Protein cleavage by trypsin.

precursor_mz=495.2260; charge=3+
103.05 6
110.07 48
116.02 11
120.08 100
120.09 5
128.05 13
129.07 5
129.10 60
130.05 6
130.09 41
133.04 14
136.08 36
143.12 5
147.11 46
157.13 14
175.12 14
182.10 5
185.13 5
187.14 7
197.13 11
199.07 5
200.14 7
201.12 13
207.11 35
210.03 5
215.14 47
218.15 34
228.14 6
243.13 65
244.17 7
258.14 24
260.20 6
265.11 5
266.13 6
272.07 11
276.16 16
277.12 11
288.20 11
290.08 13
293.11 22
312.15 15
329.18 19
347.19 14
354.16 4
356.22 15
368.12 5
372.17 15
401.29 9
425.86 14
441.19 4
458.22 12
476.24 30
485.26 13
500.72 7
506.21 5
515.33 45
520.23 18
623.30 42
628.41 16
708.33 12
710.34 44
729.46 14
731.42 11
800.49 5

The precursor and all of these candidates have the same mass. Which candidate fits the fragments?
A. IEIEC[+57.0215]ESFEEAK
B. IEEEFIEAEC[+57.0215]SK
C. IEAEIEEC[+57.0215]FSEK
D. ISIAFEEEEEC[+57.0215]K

A, i.e. IEIEC[+57.0215]ESFEEAK. Matched b and y ion counts: 10 for A, 3 for B, 4 for C and 2 for D.

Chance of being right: 0.99
Peak assignments:
120.08,Imm-F
129.10,y1-H2O
130.09,y1-NH3
133.04,Imm-C(cam)
147.11,y1
200.14,y2-H2O
201.12,y2-NH3
215.14,a2
218.15,y2
243.13,b2
272.07,int(EC[+57.0215]-H2O)
277.12,int(FE)
290.08,int(EC[+57.0215])
312.15,y5²⁺
329.18,y3-H2O
347.19,y3
356.22,b3
458.22,y4-H2O
476.24,y4
485.26,b4
623.30,y5
710.34,y6
Probable second peptide in the scan: AYHQSVATLNLIR, 3+, precursor 495.94. Ions: y1 175.12, y2 288.20, y3 401.29, y4 515.33, y5 628.41, y6 729.46